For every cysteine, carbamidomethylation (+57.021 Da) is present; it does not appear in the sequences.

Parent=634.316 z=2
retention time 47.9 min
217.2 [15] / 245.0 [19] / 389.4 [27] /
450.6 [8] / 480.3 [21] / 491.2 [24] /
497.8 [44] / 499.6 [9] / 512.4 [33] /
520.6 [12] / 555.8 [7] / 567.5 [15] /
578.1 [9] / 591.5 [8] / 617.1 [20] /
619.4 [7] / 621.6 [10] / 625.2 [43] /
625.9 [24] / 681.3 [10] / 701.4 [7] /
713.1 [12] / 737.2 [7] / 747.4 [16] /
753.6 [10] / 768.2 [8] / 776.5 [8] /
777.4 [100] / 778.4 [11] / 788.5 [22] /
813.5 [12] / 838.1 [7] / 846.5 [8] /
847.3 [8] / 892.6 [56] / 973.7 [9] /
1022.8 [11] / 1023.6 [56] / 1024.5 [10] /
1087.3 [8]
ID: LMMDPLSGQNR[Label:13C(6)], near certain
Modifications: a heavy SILAC label on R11
Elemental formula: C45[13C]6H88N16O17S2
Matched intensity: 65%
Bond coverage: 8 of 10
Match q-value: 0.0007
Source protein: Heterogeneous nuclear ribonucleoprotein Q (Hnrnpr, Q8VHM5)
Position in protein: 196-206
Taxon: Mus musculus
Neutral mass: 1266.617 Da
Order not shown by the fragments: P5-L6, G8-Q9
Fragment annotation:
y4 480.3
y5 567.5
y7 777.4
y7^2 389.4
y8 892.6
y9 1023.6
y9^2 512.4
y10^2 578.1
b2 245.0
b4 491.2
b6 701.4
b7 788.5
b9 973.7
b10 1087.3
a2 217.2
p-H2O^2 625.2
y7 13C 778.4
y9 13C 1024.5

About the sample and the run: In terms of species, the sample is from Mus musculus. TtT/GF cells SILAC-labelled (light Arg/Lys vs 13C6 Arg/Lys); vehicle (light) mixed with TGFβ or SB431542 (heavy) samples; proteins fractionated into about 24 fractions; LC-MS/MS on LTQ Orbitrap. Conditions of this sample: strain: TtT/GF; material: cultured cells; silac mix: vehicle (light) and TGFβ (heavy); fraction: fraction 8. Proteins were cut into peptides with trypsin. For these measurements the instrument was LTQ Orbitrap. Low-resolution MS/MS; allow 0.5 m/z on fragment masses.